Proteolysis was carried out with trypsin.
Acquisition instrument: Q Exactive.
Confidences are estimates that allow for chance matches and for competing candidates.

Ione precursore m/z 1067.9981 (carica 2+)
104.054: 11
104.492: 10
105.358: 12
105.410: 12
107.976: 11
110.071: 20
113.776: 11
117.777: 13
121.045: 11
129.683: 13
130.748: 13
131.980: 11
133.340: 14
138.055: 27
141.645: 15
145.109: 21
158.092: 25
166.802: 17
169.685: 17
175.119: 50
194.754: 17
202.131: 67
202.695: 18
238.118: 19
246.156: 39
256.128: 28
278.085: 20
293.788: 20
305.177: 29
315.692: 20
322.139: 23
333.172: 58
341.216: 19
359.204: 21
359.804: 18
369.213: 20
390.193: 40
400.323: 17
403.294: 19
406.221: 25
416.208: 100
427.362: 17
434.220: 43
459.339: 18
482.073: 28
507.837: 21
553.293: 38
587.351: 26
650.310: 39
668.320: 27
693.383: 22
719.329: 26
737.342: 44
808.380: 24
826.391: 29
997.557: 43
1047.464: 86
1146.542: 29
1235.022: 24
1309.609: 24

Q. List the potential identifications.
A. [iTRAQ4plex]-GMTFSSAYVPSALC[Carbamidomethyl]C[Carbamidomethyl]PSR - 0.99

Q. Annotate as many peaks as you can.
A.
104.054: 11 immonium M
104.492: 10 ?
105.358: 12 ?
105.410: 12 ?
107.976: 11 ?
110.071: 20 ?
113.776: 11 ?
117.777: 13 ?
121.045: 11 ?
129.683: 13 ?
130.748: 13 ?
131.980: 11 ?
133.340: 14 ?
138.055: 27 ?
141.645: 15 ?
145.109: 21 cleaved tag
158.092: 25 y1-NH3+
166.802: 17 ?
169.685: 17 ?
175.119: 50 y1+
194.754: 17 ?
202.131: 67 b1+
202.695: 18 ?
238.118: 19 int. PSA-H2O
246.156: 39 ?
256.128: 28 int. PSA
278.085: 20 ?
293.788: 20 ?
305.177: 29 a2+
315.692: 20 ?
322.139: 23 int. FSS
333.172: 58 b2+
341.216: 19 ?
359.204: 21 y3+
359.804: 18 ?
369.213: 20 int. PSAL
390.193: 40 ?
400.323: 17 ?
403.294: 19 ?
406.221: 25 a3+
416.208: 100 b3-H2O+
427.362: 17 ?
434.220: 43 b3+
459.339: 18 ?
482.073: 28 ?
507.837: 21 ?
553.293: 38 ?
587.351: 26 ?
650.310: 39 b5-H2O+
668.320: 27 b5+
693.383: 22 ?
719.329: 26 ?
737.342: 44 b6-H2O+
808.380: 24 b7-H2O+
826.391: 29 b7+
997.557: 43 ?
1047.464: 86 y9+
1146.542: 29 y10+
1235.022: 24 ?
1309.609: 24 y11+

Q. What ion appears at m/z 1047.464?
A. You are looking at y9+ at m/z 1047.464, which corresponds to the last 9 residues (PSALCCPSR), charge 1+.

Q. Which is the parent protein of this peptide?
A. N-acetylglucosamine-6-sulfatase (Gns, Q8BFR4), residues 70 to 87.